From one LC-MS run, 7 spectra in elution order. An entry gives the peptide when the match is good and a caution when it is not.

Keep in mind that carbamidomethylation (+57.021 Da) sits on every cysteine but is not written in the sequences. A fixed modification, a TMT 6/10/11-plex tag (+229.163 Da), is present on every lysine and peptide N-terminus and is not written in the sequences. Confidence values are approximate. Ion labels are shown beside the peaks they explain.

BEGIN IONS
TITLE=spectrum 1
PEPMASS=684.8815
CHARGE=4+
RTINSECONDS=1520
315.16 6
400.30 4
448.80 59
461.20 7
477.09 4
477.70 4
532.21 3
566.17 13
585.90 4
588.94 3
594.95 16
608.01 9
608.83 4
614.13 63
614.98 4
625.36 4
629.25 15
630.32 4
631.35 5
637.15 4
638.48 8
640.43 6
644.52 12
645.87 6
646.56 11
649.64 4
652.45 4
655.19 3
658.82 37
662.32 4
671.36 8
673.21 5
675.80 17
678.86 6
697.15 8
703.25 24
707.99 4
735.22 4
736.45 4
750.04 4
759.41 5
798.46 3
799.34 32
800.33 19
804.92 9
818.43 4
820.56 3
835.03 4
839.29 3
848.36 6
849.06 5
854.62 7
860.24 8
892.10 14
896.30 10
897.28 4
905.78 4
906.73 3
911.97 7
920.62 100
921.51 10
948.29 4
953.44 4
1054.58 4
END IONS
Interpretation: unknown

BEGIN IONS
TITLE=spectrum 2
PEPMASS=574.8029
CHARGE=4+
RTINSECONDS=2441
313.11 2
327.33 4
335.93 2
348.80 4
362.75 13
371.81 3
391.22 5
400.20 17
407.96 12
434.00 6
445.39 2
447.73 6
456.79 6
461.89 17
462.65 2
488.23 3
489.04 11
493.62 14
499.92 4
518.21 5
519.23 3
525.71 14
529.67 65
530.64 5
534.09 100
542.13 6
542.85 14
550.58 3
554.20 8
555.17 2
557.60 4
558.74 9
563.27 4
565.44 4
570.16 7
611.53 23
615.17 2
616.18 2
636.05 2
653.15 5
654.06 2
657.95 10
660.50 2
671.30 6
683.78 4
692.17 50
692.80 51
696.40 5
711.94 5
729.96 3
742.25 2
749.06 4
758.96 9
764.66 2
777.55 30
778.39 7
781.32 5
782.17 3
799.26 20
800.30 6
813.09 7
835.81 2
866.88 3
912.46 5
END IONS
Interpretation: none found

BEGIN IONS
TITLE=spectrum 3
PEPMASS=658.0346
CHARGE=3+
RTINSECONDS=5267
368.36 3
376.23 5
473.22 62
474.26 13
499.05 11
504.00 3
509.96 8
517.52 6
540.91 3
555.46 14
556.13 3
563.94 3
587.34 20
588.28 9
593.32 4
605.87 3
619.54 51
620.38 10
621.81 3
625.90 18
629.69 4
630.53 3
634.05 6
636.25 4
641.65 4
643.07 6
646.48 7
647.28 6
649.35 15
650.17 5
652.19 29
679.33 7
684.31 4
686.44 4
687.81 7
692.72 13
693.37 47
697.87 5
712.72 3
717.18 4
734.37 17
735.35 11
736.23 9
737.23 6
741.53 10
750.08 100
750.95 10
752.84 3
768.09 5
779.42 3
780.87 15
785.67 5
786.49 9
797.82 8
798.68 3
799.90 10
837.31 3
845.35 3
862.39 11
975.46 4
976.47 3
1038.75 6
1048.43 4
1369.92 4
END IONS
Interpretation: unidentified

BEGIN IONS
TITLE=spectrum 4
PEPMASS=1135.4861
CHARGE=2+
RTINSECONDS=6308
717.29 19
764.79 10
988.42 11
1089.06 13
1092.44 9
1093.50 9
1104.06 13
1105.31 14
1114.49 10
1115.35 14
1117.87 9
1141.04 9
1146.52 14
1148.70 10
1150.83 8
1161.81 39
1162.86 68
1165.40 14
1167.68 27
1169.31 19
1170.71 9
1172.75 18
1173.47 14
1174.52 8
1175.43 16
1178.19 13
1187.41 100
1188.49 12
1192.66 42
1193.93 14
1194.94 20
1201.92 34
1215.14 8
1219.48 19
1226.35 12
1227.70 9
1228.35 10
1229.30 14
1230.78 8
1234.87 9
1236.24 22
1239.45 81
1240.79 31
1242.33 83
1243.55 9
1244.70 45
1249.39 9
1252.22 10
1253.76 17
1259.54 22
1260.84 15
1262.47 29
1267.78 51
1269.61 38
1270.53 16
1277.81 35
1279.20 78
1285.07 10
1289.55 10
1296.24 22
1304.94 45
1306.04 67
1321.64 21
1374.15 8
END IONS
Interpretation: unidentified

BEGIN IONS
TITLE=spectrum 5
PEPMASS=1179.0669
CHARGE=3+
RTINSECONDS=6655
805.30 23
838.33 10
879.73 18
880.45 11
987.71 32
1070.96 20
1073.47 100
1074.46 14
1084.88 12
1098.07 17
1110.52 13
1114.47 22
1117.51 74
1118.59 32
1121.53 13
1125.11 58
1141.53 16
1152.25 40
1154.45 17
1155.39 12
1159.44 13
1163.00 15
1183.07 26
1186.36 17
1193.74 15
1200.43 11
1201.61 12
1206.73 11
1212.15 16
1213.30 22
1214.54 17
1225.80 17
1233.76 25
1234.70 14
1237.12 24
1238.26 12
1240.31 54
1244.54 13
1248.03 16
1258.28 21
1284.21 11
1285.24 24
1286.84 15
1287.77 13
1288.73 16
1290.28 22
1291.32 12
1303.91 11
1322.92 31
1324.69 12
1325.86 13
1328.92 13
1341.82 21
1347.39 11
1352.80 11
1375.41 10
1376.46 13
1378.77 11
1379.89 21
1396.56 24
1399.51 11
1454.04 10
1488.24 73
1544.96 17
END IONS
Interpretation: none found

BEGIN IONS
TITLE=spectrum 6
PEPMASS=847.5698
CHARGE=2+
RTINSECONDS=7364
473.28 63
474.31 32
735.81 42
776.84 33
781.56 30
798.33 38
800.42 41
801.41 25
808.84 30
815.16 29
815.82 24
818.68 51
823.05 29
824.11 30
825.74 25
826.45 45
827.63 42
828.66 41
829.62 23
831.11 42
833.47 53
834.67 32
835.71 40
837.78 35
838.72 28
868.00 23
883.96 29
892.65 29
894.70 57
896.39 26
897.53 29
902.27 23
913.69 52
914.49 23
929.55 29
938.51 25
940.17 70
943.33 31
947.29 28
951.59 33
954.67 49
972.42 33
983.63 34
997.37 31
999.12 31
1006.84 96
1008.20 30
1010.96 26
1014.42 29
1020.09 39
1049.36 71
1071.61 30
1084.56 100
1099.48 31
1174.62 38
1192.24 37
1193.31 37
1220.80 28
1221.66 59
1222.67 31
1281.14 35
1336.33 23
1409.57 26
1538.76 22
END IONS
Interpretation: not identified

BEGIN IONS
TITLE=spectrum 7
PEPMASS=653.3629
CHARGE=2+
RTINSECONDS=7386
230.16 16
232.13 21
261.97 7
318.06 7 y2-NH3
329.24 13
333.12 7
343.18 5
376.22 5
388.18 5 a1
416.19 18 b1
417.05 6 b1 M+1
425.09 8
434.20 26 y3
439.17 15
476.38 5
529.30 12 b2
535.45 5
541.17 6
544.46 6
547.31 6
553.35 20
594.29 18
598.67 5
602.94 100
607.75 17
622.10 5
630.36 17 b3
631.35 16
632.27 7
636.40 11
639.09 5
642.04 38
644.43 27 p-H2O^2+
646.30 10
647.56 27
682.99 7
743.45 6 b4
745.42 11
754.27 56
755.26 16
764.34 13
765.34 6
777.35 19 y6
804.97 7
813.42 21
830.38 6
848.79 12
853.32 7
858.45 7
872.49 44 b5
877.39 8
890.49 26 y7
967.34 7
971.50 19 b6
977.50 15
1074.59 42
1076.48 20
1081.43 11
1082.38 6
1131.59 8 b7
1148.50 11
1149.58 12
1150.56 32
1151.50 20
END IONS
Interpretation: WLTLEVCR
Match probability: 90%

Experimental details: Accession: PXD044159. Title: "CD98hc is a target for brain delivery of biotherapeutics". The sample is from Homo sapiens. Protease: trypsin. Instrument and fragmentation method: Orbitrap Fusion, CID. MS2 resolution: low (0.5 m/z tolerance).